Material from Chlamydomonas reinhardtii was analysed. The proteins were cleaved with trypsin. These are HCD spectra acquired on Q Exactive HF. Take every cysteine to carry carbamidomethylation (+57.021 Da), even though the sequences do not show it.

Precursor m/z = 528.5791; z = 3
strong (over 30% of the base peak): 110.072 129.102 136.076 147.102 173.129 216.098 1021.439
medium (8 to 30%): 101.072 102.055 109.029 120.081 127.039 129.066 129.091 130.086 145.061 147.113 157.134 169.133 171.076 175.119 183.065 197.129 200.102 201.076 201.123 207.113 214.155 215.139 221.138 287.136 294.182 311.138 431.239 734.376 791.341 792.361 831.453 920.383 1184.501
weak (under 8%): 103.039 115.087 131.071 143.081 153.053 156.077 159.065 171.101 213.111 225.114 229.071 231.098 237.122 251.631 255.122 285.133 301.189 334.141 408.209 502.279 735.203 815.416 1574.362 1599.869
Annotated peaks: y1 +K 147.113; y2 +F 294.182; y3 +H 431.239; y4 +A 502.279; y6 +CE 791.341; y7 +E 920.383; y8 +T 1021.439; y9 +Y 1184.501; b2 +IS 201.123; y1-H2O 129.102; y1-NH3 130.086; a2 173.129; precursor++ 792.361; int. GAA 200.102; int. SGA 216.098; int. SGAA 287.136; imm E 102.055; imm H 110.072; imm F 120.081; imm Y 136.076
What it could be:
- ISGAAYTECEAHFK, probability 0.99
Mods: only the fixed ones | Elemental formula: C69H102N18O23S | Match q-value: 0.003 | Protein's organism: Chlamydomonas reinhardtii | Peptide ends: one end was not made by the enzyme